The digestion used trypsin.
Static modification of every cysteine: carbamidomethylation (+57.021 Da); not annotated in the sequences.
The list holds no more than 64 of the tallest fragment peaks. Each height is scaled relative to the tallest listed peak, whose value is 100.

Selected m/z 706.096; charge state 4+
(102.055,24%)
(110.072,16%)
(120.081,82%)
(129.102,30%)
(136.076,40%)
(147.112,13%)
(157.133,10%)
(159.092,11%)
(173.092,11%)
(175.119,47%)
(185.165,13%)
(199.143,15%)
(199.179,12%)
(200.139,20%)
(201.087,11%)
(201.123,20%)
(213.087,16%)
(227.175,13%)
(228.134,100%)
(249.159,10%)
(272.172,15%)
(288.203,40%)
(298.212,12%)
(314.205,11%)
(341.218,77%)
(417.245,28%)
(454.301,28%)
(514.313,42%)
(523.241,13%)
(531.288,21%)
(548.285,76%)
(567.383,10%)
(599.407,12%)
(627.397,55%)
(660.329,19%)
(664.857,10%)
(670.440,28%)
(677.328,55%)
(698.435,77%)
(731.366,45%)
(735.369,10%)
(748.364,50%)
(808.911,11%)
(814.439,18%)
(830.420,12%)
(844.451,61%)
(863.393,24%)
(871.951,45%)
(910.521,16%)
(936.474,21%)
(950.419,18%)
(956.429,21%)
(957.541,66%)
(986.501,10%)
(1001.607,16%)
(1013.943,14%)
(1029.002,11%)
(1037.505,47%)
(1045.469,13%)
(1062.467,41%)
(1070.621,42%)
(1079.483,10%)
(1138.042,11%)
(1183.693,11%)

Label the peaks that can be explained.
175.119 y1
288.203 y2
417.245 y3
548.285 y4
677.328 y5
748.364 y6
863.393 y7
950.419 y8
956.429 y15 2+
1013.943 y16 2+
1062.467 y17 2+
514.313 b4
627.397 b5
314.205 b5 2+
698.435 b6
910.521 b8
664.857 b11 2+
814.439 b13 2+
871.951 b14 2+
936.474 b15 2+
1037.505 b17 2+
670.440 a6
173.092 internal-AE-CO
201.087 internal-AE
213.087 internal-PD
102.055 imm(E)
120.081 imm(F)
159.092 imm(W)

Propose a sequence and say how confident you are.
1) RPLFLAPDFDRWLDESDAEMELR (0.99)

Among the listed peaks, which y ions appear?
y1, y2, y3, y4, y5, y6, y7, y8, y15, y16 and y17.

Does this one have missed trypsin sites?
1 left uncut: after R11.

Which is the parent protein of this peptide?
Very-long-chain (3R)-3-hydroxyacyl-CoA dehydratase 3 (Hacd3, Q8K2C9), residues 99 to 121.